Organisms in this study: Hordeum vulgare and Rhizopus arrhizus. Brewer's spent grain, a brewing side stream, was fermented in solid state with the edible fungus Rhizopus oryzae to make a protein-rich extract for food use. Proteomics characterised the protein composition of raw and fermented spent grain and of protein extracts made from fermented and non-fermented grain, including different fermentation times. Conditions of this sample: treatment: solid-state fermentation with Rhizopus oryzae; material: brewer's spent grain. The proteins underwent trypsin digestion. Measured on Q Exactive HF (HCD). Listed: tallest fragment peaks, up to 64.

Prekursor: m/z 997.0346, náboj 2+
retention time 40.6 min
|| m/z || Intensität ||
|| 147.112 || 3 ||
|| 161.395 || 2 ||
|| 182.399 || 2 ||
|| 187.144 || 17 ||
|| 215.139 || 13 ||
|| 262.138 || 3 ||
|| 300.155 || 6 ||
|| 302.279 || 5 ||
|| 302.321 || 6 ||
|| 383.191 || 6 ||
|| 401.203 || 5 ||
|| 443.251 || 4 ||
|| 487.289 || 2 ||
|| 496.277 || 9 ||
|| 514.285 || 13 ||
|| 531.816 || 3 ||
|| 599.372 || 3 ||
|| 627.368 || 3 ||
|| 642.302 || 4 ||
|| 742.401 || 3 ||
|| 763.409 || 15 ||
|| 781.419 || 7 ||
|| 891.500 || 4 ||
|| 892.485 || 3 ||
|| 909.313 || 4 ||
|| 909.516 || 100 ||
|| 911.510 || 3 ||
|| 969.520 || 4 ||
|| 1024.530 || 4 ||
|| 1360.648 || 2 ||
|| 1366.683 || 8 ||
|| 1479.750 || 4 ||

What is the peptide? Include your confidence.
* TLLDAIDNIDPPTRPVDK (almost certain, 99%)

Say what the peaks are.
147.11 → y1
262.14 → y2
909.52 → y8
1024.53 → y9
1366.68 → y12
215.14 → b2
443.25 → b4
514.29 → b5
627.37 → b6
742.40 → b7
969.52 → b9
891.50 → y8-H2O
892.49 → y8-NH3
496.28 → b5-H2O
187.14 → a2
599.37 → a6
300.16 → int(LDA)

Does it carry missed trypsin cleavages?
None.

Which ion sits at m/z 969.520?
That peak, m/z 969.520, is b9: the first 9 residues (TLLDAIDNI), charge 1+.

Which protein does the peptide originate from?
Elongation factor 1-alpha (A0A7D5PP02, Rhizopus oryzae), residues 215 to 232; it is shared, with other genes numbering 6.

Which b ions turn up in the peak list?
b2, b4, b5, b6, b7 and b9.